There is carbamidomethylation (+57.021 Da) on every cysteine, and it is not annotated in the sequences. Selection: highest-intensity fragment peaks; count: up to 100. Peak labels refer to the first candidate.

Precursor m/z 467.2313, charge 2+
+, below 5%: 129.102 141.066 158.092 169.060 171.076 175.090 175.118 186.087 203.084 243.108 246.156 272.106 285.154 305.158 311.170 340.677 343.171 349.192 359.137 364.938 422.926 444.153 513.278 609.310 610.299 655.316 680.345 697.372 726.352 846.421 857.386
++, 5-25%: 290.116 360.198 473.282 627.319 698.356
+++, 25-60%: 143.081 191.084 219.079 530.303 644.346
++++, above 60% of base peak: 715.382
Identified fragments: 175.118 (y1), 246.156 (y2), 360.198 (y3), 473.282 (y4), 530.303 (y5), 644.346 (y6), 715.382 (y7), 846.421 (y8), 219.079 (b2), 290.116 (b3), 158.092 (y1-NH3), 343.171 (y3-NH3), 513.278 (y5-NH3), 627.319 (y6-NH3), 698.356 (y7-NH3), 272.106 (b3-H2O), 444.153 (b5-NH3), 191.084 (a2), 175.090 (int MA-CO), 186.087 (int AN), 203.084 (int MA), 243.108 (int ANG), 285.154 (int NGL)
Sequences that fit: {"SMANGLNAR": "99%"}
Mods: none
Formula: C36H64N14O13S
Calculated mass: 932.4498 Da
Explained intensity: 79%
Bond coverage: 8 of 8
Residues the ladder does not order: none

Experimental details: The sample material stems from Homo sapiens. Spectra were acquired by HCD fragmentation.